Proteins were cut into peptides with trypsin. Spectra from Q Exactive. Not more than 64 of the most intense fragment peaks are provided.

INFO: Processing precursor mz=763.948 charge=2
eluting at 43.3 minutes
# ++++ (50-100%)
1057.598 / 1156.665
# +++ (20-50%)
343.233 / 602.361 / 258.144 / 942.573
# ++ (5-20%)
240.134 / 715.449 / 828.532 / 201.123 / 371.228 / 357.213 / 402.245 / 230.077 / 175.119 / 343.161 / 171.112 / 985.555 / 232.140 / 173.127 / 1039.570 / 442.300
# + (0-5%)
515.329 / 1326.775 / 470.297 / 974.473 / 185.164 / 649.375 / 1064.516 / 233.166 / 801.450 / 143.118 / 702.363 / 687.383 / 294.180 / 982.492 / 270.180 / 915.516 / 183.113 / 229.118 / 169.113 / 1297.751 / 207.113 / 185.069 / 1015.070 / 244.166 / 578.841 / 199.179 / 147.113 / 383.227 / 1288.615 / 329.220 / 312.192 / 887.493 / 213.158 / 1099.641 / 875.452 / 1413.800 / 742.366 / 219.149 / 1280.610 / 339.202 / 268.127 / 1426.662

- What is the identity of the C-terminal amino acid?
  Arginine, R.

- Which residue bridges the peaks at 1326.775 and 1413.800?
  The step is 87.025; serine (S) has residue mass 87.032 and matches it.

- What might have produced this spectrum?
  LSGLVN(+0.98)NLISIGLGR 98%

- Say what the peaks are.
  1057.598 y10, 1156.665 y11, 343.233 a4, 602.361 y6, 258.144 b3, 942.573 y9, 240.134 b3-H2O, 715.449 y7, 828.532 y8, 201.123 b2, 371.228 b4, 357.213 SGLV internal, 402.245 y4, 230.077 N(+0.98)N internal, 175.119 y1, 343.161 N(+0.98)NL internal, 171.112 GL internal, 232.140 y2, 173.127 a2, 442.300 a5, 515.329 y5, 1326.775 y13, 470.297 b5, 185.164 LV-CO internal, 143.118 GL-CO internal, 270.180 GLV internal, 183.113 b2-H2O, 578.841 y11++, 213.158 LV internal, 1413.800 y14